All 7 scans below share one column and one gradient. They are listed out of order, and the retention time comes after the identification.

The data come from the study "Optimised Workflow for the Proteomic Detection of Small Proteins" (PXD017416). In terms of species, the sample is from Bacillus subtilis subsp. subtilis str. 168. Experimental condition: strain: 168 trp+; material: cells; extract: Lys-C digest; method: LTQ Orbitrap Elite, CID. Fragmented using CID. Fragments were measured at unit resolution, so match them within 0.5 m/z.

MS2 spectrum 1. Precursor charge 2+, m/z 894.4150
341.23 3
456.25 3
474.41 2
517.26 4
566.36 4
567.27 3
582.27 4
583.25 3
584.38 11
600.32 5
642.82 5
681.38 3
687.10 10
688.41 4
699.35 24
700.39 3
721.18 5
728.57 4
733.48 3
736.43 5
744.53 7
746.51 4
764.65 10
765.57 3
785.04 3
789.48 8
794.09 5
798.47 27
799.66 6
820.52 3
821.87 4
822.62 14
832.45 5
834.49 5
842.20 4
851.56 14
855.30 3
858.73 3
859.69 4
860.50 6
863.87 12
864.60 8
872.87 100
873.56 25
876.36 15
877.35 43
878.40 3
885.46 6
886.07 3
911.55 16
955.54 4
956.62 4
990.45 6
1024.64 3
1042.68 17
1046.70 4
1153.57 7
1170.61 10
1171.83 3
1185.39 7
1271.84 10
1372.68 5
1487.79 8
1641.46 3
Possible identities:
1. (carb)-TGVDTTQMIVDQDGHK [very likely]
Fragment ions: [(341.23, "y(3)"), (456.25, "y(4)"), (517.26, "b(5)"), (566.36, "y(5)-H2O"), (584.38, "y(5)"), (600.32, "b(6)-H2O"), (681.38, "y(6)-H2O"), (687.10, "y(12) 2+"), (699.35, "y(6)"), (700.39, "y(6) M+1"), (744.53, "y(13) 2+"), (746.51, "b(7)"), (794.09, "y(14) 2+"), (798.47, "y(7)"), (799.66, "y(7) M+1"), (822.62, "y(15) 2+"), (860.50, "b(8)-NH3"), (877.35, "b(8)"), (878.40, "b(8) M+1"), (885.46, "prec-H2O 2+"), (911.55, "y(8)"), (990.45, "b(9)"), (1024.64, "y(9)-H2O"), (1042.68, "y(9)"), (1153.57, "y(10)-NH3"), (1170.61, "y(10)"), (1271.84, "y(11)"), (1372.68, "y(12)")]
Eluted at 73.0 min

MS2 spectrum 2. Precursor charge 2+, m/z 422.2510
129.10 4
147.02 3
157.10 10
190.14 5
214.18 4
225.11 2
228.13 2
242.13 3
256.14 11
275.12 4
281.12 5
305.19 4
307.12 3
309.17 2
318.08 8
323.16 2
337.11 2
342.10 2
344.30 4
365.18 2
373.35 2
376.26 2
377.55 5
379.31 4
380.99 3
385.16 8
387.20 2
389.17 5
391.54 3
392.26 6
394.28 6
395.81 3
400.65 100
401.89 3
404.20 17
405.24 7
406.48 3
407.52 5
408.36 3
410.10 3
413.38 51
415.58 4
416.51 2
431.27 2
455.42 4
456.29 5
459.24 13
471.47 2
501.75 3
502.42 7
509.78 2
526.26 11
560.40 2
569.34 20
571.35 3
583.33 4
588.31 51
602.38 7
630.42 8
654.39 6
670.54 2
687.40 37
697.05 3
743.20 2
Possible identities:
1. (carb)-LVEALQK [very likely]
Fragment ions: [(147.02, "y(1)"), (157.10, "b(1)"), (228.13, "a(2)"), (256.14, "b(2)"), (275.12, "y(2)"), (385.16, "b(3)"), (413.38, "prec-H2O 2+"), (456.29, "b(4)"), (459.24, "y(4)"), (569.34, "b(5)"), (588.31, "y(5)"), (687.40, "y(6)")]
Eluted at 94.5 min

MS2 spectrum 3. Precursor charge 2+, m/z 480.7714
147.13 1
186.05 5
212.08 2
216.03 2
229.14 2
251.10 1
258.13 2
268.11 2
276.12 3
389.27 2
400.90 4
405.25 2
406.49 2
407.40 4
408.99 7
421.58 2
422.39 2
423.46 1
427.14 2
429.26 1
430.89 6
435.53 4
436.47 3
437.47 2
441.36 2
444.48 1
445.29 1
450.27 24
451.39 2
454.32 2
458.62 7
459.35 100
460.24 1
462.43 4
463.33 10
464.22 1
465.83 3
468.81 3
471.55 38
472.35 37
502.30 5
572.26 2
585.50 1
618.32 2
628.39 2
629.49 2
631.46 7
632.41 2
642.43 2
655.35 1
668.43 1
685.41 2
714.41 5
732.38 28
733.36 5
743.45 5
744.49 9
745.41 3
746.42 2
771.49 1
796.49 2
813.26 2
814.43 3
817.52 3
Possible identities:
1. (carb)-GKTELLEK [very likely]
Fragment ions: [(258.13, "y(2)-H2O"), (276.12, "y(2)"), (389.27, "y(3)"), (430.89, "y(7) 2+"), (459.35, "b(4)"), (460.24, "b(4) M+1"), (471.55, "prec-H2O 2+"), (502.30, "y(4)"), (631.46, "y(5)"), (632.41, "y(5) M+1"), (714.41, "y(6)-H2O"), (732.38, "y(6)"), (733.36, "y(6) M+1"), (796.49, "b(7)-H2O"), (814.43, "b(7)")]
Eluted at 30.1 min

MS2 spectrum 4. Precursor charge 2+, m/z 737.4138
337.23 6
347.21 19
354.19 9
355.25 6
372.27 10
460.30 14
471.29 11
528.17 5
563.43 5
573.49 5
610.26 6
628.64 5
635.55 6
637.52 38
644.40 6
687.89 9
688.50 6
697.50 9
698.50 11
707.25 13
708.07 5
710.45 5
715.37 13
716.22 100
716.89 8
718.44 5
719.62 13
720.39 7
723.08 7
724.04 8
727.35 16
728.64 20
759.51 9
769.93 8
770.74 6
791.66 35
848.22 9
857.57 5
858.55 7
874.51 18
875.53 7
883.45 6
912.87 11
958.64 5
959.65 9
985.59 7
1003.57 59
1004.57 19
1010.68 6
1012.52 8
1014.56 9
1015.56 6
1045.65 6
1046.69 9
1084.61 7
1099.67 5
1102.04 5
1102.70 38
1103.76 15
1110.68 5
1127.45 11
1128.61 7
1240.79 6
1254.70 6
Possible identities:
1. VTK(carb)VEDDALILSK [very likely]
Fragment ions: [(347.21, "y(3)"), (354.19, "b(3)-H2O"), (372.27, "b(3)"), (460.30, "y(4)"), (471.29, "b(4)"), (573.49, "y(5)"), (637.52, "y(11) 2+"), (644.40, "y(6)"), (687.89, "y(12) 2+"), (715.37, "b(6)"), (728.64, "prec-H2O 2+"), (759.51, "y(7)"), (874.51, "y(8)"), (875.53, "y(8) M+1"), (883.45, "b(8)-H2O"), (985.59, "y(9)-H2O"), (1003.57, "y(9)"), (1004.57, "y(9) M+1"), (1014.56, "b(9)"), (1015.56, "b(9) M+1"), (1084.61, "y(10)-H2O"), (1099.67, "a(10)"), (1102.70, "y(10)"), (1103.76, "y(10) M+1"), (1110.68, "b(10)-NH3"), (1240.79, "b(11)")]
Eluted at 79.8 min

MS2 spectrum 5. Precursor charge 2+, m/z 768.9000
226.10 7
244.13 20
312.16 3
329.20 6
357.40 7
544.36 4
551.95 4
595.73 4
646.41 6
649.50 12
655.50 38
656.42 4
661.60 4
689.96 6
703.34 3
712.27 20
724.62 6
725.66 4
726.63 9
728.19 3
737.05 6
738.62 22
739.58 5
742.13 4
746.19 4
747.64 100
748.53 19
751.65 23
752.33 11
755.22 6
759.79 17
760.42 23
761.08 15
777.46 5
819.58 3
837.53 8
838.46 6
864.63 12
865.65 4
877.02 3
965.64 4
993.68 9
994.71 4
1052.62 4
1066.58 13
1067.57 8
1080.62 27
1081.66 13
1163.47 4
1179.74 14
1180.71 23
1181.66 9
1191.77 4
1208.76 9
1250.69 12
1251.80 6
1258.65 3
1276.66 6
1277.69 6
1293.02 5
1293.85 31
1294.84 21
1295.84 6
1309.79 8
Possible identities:
1. (carb)-AITQSESKYEIPK [very likely]
Fragment ions: [(329.20, "b(3)"), (357.40, "y(3)"), (544.36, "b(5)"), (649.50, "y(5)"), (655.50, "y(11) 2+"), (712.27, "y(12) 2+"), (777.46, "y(6)"), (864.63, "y(7)"), (865.65, "y(7) M+1"), (993.68, "y(8)"), (994.71, "y(8) M+1"), (1080.62, "y(9)"), (1081.66, "y(9) M+1"), (1180.71, "b(10)"), (1181.66, "b(10) M+1"), (1191.77, "y(10)-NH3"), (1208.76, "y(10)"), (1276.66, "b(11)-NH3"), (1293.85, "b(11)"), (1294.84, "b(11) M+1"), (1309.79, "y(11)")]
Eluted at 61.8 min

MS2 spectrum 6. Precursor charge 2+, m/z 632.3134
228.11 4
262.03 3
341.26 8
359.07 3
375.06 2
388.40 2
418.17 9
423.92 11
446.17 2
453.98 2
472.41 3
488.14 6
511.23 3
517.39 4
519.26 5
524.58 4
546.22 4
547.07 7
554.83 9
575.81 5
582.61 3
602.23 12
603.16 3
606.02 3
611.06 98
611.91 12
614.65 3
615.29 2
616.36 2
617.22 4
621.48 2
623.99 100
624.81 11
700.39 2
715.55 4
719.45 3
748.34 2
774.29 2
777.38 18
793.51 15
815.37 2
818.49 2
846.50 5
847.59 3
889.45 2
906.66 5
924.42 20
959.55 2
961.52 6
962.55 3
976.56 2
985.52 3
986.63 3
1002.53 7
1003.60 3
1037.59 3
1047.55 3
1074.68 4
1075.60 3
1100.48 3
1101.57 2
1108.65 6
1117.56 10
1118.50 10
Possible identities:
1. (carb)-GAMDMIRALDK [very likely]
Fragment ions: [(262.03, "y(2)"), (418.17, "b(4)"), (423.92, "y(7) 2+"), (446.17, "y(4)"), (602.23, "y(5)"), (603.16, "y(5) M+1"), (715.55, "y(6)"), (818.49, "b(7)"), (846.50, "y(7)"), (847.59, "y(7) M+1"), (889.45, "b(8)"), (961.52, "y(8)"), (962.55, "y(8) M+1"), (985.52, "b(9)-NH3"), (1002.53, "b(9)"), (1003.60, "b(9) M+1"), (1100.48, "b(10)-NH3"), (1101.57, "b(10)-NH3 M+1"), (1117.56, "b(10)")]
Eluted at 110.7 min

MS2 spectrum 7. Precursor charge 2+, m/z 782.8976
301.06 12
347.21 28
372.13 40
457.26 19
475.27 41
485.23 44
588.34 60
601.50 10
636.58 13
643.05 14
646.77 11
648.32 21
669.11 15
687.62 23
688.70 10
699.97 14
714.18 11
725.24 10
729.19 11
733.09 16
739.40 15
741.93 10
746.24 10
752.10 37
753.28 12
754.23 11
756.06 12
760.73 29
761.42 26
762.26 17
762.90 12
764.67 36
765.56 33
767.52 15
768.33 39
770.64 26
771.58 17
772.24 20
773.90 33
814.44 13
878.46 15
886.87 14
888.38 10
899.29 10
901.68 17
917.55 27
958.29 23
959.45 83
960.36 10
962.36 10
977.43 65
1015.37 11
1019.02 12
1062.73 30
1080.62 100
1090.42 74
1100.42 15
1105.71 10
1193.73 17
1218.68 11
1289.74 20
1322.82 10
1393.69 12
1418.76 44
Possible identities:
1. (carb)-QEAIYETVLQAEK [very likely]
Fragment ions: [(301.06, "b(2)"), (347.21, "y(3)"), (372.13, "b(3)"), (457.26, "a(4) or y(4)-H2O"), (475.27, "y(4)"), (485.23, "b(4)"), (588.34, "y(5)"), (648.32, "b(5)"), (773.90, "prec-H2O 2+"), (878.46, "b(7)"), (917.55, "y(8)"), (959.45, "b(8)-H2O"), (960.36, "b(8)-H2O M+1"), (977.43, "b(8)"), (1080.62, "y(9)"), (1090.42, "b(9)"), (1193.73, "y(10)"), (1218.68, "b(10)"), (1289.74, "b(11)"), (1393.69, "y(12)"), (1418.76, "b(12)")]
Eluted at 117.7 min